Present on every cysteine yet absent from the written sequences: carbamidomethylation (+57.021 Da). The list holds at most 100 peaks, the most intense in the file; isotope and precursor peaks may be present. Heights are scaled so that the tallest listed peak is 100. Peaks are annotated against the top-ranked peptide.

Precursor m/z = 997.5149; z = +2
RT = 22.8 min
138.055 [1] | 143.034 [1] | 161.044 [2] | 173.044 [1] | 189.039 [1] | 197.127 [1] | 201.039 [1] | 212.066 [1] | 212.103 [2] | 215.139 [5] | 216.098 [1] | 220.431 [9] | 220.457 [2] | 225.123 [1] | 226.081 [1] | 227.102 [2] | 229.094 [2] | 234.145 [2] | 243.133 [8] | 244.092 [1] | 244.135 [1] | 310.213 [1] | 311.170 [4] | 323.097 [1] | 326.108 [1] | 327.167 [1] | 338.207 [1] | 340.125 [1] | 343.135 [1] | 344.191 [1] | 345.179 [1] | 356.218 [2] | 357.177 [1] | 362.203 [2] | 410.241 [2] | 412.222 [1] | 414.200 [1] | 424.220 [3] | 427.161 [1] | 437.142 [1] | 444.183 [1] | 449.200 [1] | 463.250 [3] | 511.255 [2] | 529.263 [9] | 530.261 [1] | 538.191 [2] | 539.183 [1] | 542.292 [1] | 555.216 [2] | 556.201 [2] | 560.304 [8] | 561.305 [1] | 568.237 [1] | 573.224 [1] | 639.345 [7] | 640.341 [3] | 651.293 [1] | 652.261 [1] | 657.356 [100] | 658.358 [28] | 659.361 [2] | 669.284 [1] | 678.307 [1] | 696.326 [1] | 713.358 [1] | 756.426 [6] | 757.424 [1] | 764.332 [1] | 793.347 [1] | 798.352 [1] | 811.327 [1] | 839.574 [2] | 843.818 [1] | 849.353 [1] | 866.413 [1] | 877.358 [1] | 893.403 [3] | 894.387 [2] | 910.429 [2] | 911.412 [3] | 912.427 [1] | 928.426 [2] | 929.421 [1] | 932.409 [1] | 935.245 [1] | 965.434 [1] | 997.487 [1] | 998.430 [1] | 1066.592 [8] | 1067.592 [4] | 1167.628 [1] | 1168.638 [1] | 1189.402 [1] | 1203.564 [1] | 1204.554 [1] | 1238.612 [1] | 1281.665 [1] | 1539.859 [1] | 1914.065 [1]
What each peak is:
197.127 → int VP
212.103 → int PN
215.139 → a2
216.098 → int NT
225.123 → b2-H2O
226.081 → int EN-H2O
229.094 → int NN
234.145 → y2
243.133 → b2
244.092 → int EN
244.135 → b2 isotope
311.170 → int PNV
327.167 → int PTQ
338.207 → b3-H2O
343.135 → int NNN
344.191 → y3-H2O
345.179 → y3-NH3
356.218 → b3
357.177 → int IEN
362.203 → y3
410.241 → int PNVV
412.222 → int TPNV
414.200 → int PTQS
424.220 → int PPTQ
444.183 → int NNNT
463.250 → y4
542.292 → y5-H2O
560.304 → y5
561.305 → y5 isotope
639.345 → y6-H2O
657.356 → y6
658.358 → y6 isotope
659.361 → y6 2nd isotope
696.326 → b6-NH3
756.426 → y7
757.424 → y7 isotope
910.429 → b8-H2O
911.412 → b8-NH3
928.426 → b8
1066.592 → y10
1067.592 → y10 isotope
1167.628 → y11
1168.638 → y11 isotope
1238.612 → b11
1281.665 → y12
Matches:
1) ELIENNNTPNVVPPTQSK [0.99]
Monoisotopic mass: 1993.0116 Da; Precursor error: +1.8 ppm; Explained intensity: 74%; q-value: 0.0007; Protein: Merozoite surface protein 9 (MSP9, Q8I5D2); Observed mass: 1993.015 Da

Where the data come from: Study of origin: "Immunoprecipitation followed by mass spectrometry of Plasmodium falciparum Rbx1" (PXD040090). Origin (species): Plasmodium falciparum 3D7. Conditions of this sample: genotype: episomal PfRbx1-myc expression; treatment: Myc-Trap immunoprecipitation; extract: anti-Myc immunoprecipitate eluate. Proteins were proteolysed with trypsin. Note that the data were acquired on Q Exactive HF with HCD fragmentation.